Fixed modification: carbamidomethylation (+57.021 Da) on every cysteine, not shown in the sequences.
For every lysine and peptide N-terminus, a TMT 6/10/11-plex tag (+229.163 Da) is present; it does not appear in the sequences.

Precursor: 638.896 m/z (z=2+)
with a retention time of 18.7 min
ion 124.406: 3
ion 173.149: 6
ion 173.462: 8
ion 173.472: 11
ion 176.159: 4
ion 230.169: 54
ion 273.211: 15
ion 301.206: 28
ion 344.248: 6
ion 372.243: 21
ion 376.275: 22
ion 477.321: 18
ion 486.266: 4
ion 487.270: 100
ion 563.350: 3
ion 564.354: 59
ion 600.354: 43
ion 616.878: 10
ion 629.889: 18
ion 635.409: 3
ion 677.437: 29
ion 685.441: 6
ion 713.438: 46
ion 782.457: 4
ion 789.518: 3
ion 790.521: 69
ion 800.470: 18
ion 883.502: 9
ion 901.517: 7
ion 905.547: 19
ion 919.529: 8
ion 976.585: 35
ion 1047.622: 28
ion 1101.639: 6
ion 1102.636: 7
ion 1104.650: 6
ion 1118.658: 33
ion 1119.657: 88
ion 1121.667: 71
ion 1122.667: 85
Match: AADLISTK
Reliability: 99%
Close rivals: none in contention
Formula: C51[13C]8H103N11[15N]2O17
Backbone bonds with an ion: 7 of 7
Protein: L-glutamate gamma-semialdehyde dehydrogenase (CTHT_0060010, G0SEX2)
Position in protein: 114-121
Protein's organism: Chaetomium thermophilum
Order not shown by the fragments: none
Assignments: 230.169 is cleaved tag, 273.211 is a1, 301.206 is b1, 344.248 is a2, 372.243 is b2, 376.275 is y1, 477.321 is y2, 487.270 is b3, 564.354 is y3, 600.354 is b4, 629.889 is precursor-H2O++, 677.437 is y4, 685.441 is a5, 713.438 is b5, 782.457 is b6-H2O, 790.521 is y5, 800.470 is b6, 883.502 is b7-H2O, 901.517 is b7, 905.547 is y6, 976.585 is y7

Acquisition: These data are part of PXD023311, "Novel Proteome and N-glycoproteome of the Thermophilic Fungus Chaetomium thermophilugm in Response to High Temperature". Taxon: Thermochaetoides thermophila. Sample conditions: strain: CGMCC 3.17990; material: mycelium; medium: CCM medium; time: 3 days growth; temperature: 30, 50 and 55 °C mixed in one TMT set; fraction: 7. The peptides come from proteins digested with trypsin. The fragmentation method was HCD, and the measurements were made on Q Exactive Plus.